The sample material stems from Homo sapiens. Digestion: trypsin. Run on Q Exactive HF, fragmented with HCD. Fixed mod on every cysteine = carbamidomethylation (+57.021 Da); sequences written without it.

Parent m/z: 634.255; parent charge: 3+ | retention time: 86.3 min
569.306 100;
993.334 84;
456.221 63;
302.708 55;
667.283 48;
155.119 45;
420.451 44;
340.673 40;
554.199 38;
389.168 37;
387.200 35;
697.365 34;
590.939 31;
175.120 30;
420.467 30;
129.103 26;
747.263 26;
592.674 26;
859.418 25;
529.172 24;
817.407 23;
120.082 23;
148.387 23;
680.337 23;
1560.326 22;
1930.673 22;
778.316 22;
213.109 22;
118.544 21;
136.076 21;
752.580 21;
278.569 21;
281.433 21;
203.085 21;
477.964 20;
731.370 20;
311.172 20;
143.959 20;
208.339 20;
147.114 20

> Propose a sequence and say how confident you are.
MADEQGDMDLQIS[Phospho]PDR
Est. probability: 0.99

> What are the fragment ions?
175.120 y1, 203.085 b2, 387.200 y3, 389.168 y6-H2O^2, 456.221 y4-H3PO4, 554.199 y4, 569.306 y5-H3PO4, 667.283 y5, 697.365 y6-H3PO4, 747.263 b7, 778.316 y6-NH3, 993.334 b9

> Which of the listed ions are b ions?
b2, b7 and b9.

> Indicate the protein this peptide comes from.
Ankyrin-2 (ANK2, Q01484), residues 2115 to 2130.

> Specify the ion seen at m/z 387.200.
m/z 387.200 is labelled y3, which refers to the last 3 residues (PDR), charge 1+.